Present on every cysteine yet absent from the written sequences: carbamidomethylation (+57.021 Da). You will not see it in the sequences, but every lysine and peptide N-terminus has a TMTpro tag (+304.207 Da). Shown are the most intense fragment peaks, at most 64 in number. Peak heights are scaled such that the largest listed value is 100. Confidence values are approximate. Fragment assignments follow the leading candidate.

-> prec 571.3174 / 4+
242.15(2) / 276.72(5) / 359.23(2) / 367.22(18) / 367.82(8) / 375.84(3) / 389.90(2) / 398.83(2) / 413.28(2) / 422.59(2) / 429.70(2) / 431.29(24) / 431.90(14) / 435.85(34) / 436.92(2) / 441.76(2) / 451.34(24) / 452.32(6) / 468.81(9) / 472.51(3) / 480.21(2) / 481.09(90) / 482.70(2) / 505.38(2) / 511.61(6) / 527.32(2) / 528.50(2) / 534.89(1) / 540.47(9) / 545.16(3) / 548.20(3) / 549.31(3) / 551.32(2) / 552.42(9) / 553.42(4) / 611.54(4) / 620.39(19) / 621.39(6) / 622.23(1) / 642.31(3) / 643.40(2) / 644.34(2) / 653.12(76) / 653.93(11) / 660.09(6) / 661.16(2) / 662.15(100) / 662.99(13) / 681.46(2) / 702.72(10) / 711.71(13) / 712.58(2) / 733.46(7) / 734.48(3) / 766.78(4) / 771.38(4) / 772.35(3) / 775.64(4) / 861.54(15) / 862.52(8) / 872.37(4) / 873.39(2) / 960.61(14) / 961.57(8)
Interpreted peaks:
y9^2: 662.15
b6^2: 481.09
y9-H2O^2: 653.12
y1: 451.34
b5^2: 431.29
b3: 620.39
b4^2: 367.22
b5: 861.54
b6: 960.61
y10^2: 711.71
y2: 552.42
b5+i: 862.52
b6+i: 961.57
b4: 733.46
b3+i: 621.39
b9^2: 660.09
y1+i: 452.32
y2^2: 276.72
y11^2: 775.64
y2+i: 553.42
b4+i: 734.48
y4^2: 398.83
b2: 505.38
y3: 681.46
Peptide call: SLDIQVPNFPADETK [99%]
Molecular formula: C90[13C]14H166N20[15N]4O32; Calculated mass: 2281.2451 Da; Explained intensity: 71%; Protein match: Glutamine--tRNA ligase (QARS1, P47897); Species: Homo sapiens; Order not fixed by the main ion series: S1-L2, P7-F9, P10-A11

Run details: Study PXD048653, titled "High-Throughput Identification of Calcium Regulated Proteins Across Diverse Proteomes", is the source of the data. In terms of species, the sample is from Homo sapiens. The sample: strain: HEK293T; material: cell lysate, soluble fraction after heating; treatment: thermal gradient 42-62 °C (PISA); fraction: 3. Protein cleavage by trypsin. The measurements used Orbitrap Eclipse as the mass spectrometer and CID for fragmentation. Low-resolution MS/MS; allow 0.5 m/z on fragment masses.